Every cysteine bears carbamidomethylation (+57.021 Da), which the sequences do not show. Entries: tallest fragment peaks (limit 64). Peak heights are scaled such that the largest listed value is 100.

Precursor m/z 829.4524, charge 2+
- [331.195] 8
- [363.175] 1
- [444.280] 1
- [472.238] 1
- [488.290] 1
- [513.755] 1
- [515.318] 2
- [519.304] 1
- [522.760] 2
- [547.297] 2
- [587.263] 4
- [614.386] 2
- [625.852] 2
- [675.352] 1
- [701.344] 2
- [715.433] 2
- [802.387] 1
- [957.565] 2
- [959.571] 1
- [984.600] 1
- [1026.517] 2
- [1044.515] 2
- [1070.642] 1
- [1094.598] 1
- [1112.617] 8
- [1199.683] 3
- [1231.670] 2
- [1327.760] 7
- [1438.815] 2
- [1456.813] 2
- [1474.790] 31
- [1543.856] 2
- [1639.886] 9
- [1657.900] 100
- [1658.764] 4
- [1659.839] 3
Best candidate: NSEKEIELTVALPSK
Assignment confidence: 99%
Competing matches: none
Modifications: none
Calculated monoisotopic mass: 1656.8934 Da
Precursor error: -1.9 ppm
Backbone bonds with an ion: 11 of 14
Measured neutral mass: 1656.890 Da
Order taken from the database: E7-L8, P13-K15
Peak identities:
- [331.195] 8 y3
- [363.175] 1 ?
- [444.280] 1 y4
- [472.238] 1 b8^2
- [488.290] 1 ?
- [513.755] 1 b9-H2O^2
- [515.318] 2 y5
- [519.304] 1 ?
- [522.760] 2 b9^2
- [547.297] 2 ?
- [587.263] 4 ?
- [614.386] 2 y6
- [625.852] 2 ?
- [675.352] 1 ?
- [701.344] 2 b6
- [715.433] 2 y7
- [802.387] 1 ?
- [957.565] 2 y9
- [959.571] 1 ?
- [984.600] 1 ?
- [1026.517] 2 b9-H2O
- [1044.515] 2 b9
- [1070.642] 1 y10
- [1094.598] 1 ?
- [1112.617] 8 ?
- [1199.683] 3 y11
- [1231.670] 2 ?
- [1327.760] 7 y12
- [1438.815] 2 y13-H2O
- [1456.813] 2 y13
- [1474.790] 31 ?
- [1543.856] 2 y14
- [1639.886] 9 ?
- [1657.900] 100 precursor
- [1658.764] 4 ?
- [1659.839] 3 ?

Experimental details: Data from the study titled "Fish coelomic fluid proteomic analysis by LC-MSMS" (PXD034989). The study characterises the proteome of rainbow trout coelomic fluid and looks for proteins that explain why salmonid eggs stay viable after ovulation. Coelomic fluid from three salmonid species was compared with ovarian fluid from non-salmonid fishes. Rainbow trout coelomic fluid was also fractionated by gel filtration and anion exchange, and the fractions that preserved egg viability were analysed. Enzymatic digestion was performed using trypsin. Mass spectrometer used: timsTOF Pro.